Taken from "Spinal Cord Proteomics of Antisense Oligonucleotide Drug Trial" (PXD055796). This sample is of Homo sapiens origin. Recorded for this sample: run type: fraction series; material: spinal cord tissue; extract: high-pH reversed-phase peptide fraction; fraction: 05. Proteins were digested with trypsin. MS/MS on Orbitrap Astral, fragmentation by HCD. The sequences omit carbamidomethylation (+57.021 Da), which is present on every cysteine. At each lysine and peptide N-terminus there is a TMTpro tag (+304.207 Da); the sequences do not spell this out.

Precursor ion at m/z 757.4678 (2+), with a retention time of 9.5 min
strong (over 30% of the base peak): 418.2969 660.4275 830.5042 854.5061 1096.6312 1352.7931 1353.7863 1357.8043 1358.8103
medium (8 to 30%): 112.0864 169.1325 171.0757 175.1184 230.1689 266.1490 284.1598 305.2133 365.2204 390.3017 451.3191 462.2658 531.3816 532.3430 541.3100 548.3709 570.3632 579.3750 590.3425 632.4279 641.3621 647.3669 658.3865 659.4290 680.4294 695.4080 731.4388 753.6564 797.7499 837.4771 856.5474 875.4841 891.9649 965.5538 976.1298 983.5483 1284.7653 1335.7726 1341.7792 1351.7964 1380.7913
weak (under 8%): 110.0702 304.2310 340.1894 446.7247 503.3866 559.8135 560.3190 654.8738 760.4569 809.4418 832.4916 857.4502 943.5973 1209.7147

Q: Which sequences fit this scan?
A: LLEPVPVSVTR (confident, 99%)

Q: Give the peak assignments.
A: 175.12 (y(1)), 462.27 (y(4)), 658.39 (y(6)), 854.51 (y(8)), 983.55 (y(9)), 1096.63 (y(10)), 418.30 (b(1)), 531.38 (b(2)), 660.43 (b(3)), 856.55 (b(5)), 641.36 (y(6)-NH3), 837.48 (y(8)-NH3), 390.30 (a(1)), 503.39 (a(2)), 632.43 (a(3)), 266.15 (internal PVS-H2O), 284.16 (internal PVS), 112.09 (imm(R-NH3)), 305.21 (intact tag)